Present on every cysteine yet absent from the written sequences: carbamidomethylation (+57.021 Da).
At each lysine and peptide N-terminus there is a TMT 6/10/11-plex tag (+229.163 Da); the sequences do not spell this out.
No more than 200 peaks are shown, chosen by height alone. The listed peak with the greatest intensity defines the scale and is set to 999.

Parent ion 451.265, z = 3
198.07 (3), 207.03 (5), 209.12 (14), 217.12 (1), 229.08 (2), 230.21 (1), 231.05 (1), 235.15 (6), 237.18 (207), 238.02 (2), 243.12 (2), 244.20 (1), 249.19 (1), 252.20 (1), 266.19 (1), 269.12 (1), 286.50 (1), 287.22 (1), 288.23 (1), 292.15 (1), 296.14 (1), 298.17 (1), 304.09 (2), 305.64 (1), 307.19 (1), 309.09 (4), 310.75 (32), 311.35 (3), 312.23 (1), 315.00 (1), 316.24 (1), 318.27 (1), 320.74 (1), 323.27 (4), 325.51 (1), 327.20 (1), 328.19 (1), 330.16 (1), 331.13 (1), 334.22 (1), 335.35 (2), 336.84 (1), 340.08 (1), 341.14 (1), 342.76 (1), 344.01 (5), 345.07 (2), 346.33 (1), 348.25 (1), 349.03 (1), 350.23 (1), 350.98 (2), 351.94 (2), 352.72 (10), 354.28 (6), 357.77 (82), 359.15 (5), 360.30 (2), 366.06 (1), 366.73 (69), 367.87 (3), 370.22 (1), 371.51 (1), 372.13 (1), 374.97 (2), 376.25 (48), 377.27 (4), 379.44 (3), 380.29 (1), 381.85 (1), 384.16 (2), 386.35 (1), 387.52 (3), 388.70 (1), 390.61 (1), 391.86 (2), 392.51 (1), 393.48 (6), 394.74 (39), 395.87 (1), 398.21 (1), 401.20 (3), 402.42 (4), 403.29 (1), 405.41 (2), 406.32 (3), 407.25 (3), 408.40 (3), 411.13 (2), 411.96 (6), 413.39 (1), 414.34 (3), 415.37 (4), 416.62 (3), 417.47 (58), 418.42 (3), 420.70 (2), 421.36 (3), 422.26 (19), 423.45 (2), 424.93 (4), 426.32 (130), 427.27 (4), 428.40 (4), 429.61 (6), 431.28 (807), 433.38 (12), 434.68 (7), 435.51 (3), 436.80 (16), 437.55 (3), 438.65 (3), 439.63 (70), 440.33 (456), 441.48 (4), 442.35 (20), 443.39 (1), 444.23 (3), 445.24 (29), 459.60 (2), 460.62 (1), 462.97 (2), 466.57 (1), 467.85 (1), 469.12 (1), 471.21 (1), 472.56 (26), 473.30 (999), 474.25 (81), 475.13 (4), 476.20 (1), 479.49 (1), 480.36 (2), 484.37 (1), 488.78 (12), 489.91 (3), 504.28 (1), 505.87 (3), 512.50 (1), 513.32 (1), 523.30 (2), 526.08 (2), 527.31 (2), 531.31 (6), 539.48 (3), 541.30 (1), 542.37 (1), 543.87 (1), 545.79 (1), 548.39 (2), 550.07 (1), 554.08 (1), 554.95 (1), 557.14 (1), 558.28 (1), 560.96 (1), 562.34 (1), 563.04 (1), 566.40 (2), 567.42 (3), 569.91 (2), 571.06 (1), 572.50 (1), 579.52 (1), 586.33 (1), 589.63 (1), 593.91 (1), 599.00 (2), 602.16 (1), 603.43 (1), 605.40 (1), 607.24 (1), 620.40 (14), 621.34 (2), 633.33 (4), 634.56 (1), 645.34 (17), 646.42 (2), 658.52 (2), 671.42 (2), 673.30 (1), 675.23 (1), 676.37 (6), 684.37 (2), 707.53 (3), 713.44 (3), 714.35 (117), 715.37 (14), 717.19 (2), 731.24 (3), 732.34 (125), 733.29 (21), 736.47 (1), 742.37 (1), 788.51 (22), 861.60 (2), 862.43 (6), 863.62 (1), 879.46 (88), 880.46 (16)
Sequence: MAVNSFPK (0.99)
PTMs: only the fixed ones; Molecular formula: C56[13C]8H104N12[15N]2O15S; Theoretical neutral mass: 1350.7735 Da; Cleavages seen: 3 of 7; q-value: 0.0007; From protein: WW domain-containing adapter protein with coiled-coil (WAC, Q9BTA9); Location: 176-183; Protein's organism: Homo sapiens; Order taken from the database: M1-S5
Labelled peaks: 473.30: y2; 431.28: b6-H2O++; 440.33: b6++; 237.18: y2++; 732.34: b5; 714.35: b5-H2O; 879.46: b6; 357.77: b5-H2O++; 474.25: y2 isotope; 366.73: b5++; 376.25: y1; 310.75: y3++; 445.24: precursor-H2O+++; 733.29: b5 isotope; 880.46: b6 isotope; 715.37: b5-H2O isotope; 377.27: y1 isotope

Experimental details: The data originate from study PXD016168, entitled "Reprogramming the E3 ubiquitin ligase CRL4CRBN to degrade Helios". The sample comes from Homo sapiens. Sample details: run type: fraction series; strain: Jurkat; material: cells; health: T-cell acute lymphoblastic leukemia cell line; time: 4 hours; tmt channels: vehicle (DMSO) x3, ALV1 1 µM, ALV2 1 µM; fraction: 3. enzyme=trypsin. Fragmentation by CID; spectra measured on Orbitrap Fusion Lumos. Fragment m/z values are accurate only to about 0.5.